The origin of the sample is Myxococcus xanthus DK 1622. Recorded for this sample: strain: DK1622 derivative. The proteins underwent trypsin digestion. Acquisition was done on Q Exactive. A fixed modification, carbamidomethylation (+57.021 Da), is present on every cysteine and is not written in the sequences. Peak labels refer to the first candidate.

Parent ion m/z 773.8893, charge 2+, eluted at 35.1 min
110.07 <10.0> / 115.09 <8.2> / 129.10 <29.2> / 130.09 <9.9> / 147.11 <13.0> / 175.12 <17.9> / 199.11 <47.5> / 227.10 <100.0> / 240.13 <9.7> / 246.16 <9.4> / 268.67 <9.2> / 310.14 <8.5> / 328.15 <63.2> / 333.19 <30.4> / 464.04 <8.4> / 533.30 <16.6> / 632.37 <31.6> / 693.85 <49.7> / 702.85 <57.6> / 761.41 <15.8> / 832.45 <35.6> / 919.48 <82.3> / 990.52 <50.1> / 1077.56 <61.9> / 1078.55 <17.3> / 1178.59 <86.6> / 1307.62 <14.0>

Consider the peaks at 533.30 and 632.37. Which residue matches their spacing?
The distance between the peaks is 99.07, which fits the residue mass of valine (V), 99.07.

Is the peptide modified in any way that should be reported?
No, there is none to report.

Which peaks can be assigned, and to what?
115.09 a2; 175.12 y1; 199.11 internal-PE-CO; 227.10 internal-PE; 240.13 b3; 310.14 internal-PET-H2O; 328.15 internal-PET; 333.19 y3; 533.30 y5; 632.37 y6; 693.85 y14-H2O++; 702.85 y14++; 761.41 y7; 832.45 y8; 919.48 y9; 990.52 y10; 1077.56 y11; 1178.59 y12

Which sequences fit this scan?
AAPETSASAEVSITGR, firm, 99%

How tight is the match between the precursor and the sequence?
That is an error of +0.4 ppm, since the calculated m/z is 773.8890.

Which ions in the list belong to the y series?
y1, y3, y5, y6, y7, y8, y9, y10, y11, y12 and y14.

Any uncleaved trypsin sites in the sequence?
No, none.